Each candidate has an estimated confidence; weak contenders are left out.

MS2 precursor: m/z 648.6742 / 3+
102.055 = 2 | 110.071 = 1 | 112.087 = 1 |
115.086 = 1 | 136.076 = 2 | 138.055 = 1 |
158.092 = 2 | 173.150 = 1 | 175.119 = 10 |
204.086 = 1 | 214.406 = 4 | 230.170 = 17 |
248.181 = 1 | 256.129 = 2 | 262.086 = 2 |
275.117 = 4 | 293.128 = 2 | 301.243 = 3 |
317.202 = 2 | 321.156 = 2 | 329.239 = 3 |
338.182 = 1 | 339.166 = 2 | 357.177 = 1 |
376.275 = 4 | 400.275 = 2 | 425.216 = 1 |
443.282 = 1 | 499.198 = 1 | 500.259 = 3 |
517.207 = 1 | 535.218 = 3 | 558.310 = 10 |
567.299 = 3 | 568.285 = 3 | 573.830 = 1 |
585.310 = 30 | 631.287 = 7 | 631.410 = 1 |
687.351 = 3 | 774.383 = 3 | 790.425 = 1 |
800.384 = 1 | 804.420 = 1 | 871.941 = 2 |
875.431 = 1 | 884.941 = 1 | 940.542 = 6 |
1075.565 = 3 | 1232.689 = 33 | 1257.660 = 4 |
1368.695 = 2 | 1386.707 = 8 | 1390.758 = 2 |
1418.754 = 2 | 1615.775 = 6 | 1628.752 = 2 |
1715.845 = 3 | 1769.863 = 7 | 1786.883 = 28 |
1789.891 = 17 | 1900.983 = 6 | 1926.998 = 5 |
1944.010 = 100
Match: (tmt)-VNDESTEGK(tmt)TSYR [secure, 99%]
Formula: C76[13C]8H136N20[15N]2O30 | Precursor mass error: +0.3 ppm | Intensity explained: 49% | Bonds covered: 11 of 12 | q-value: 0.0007 | Protein: Apolipoprotein B-100 (APOB, P04114) | Position in protein: 1079-1091 | Measured neutral mass: 1943.001 Da | Residues the ladder does not order: G8-K9
Assigned peaks:
102.055 immonium E
112.087 immonium R-NH3
136.076 immonium Y
158.092 y1-NH3
175.119 y1
230.170 whole tag
301.243 a1
321.156 y2-NH3
329.239 b1
338.182 y2
425.216 y3
443.282 b2
558.310 b3
687.351 b4
774.383 b5
875.431 b6
940.542 y6
1257.660 y9
1368.695 y10-H2O
1386.707 y10
1390.758 a9
1418.754 b9
1615.775 y12
1944.010 precursor

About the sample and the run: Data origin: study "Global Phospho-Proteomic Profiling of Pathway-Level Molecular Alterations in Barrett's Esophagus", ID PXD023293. Derived from Homo sapiens. Recorded for this sample: material: esophageal biopsy; multiplexed: Barrett's esophagus, paired adjacent normal and non-Barrett's control biopsies. Protease for the digest: trypsin. Acquisition was done on Q Exactive HF-X. The software merged each recognised isotope cluster into one peak at charge 1.